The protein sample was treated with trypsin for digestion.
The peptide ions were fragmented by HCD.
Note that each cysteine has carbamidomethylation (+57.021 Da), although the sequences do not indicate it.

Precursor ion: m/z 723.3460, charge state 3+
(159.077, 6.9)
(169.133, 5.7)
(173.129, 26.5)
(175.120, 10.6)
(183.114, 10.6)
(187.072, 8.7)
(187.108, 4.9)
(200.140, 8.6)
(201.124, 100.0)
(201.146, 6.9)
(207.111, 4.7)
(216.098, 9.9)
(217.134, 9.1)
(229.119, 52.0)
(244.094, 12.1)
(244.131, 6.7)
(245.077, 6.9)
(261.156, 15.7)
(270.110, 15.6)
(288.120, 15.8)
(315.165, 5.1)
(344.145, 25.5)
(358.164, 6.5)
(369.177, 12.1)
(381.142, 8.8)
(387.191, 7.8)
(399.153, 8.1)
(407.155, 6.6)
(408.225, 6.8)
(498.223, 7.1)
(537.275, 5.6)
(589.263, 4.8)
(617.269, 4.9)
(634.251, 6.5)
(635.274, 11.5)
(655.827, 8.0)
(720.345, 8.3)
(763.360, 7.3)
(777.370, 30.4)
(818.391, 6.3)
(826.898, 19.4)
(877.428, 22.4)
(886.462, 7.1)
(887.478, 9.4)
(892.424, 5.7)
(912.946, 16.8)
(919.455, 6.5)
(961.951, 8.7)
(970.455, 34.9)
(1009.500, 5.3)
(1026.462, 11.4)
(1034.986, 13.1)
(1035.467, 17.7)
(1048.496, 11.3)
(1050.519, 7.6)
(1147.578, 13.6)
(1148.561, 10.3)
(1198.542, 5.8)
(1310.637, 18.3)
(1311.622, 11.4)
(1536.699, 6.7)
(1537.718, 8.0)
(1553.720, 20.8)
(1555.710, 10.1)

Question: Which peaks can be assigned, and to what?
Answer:
y2: 261.156
y3: 408.225
y4: 537.275
y6: 763.360
y7: 919.455
y8: 1048.496
y9: 1147.578
y10: 1310.637
y10²⁺: 655.827
y11²⁺: 720.345
y12: 1553.720
y12²⁺: 777.370
y13²⁺: 826.898
y14²⁺: 877.428
y15²⁺: 912.946
y16²⁺: 970.455
y17²⁺: 1034.986
b2: 229.119
b3: 344.145
y2-NH3: 244.131
y12-NH3: 1536.699
y13-NH3²⁺: 818.391
y16-NH3²⁺: 961.951
y17-NH3²⁺: 1026.462
b5-H2O: 498.223
a2: 201.124
int. DA-CO: 159.077
int. DA: 187.072
int. NE-CO: 216.098
int. NE: 244.094
int. ED: 245.077
int. DAT-H2O: 270.110
int. DAT: 288.120
int. TVN: 315.165
int. DATV: 387.191
int. NEY: 407.155

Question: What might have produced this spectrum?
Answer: VEDATVNEYVERPEEFNK
Estimated probability: 0.99
Lower-ranked matches: none

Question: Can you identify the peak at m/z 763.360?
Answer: That peak, m/z 763.360, is y6: the last 6 residues (PEEFNK), charge 1+.

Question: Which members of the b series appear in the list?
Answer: b2 and b3.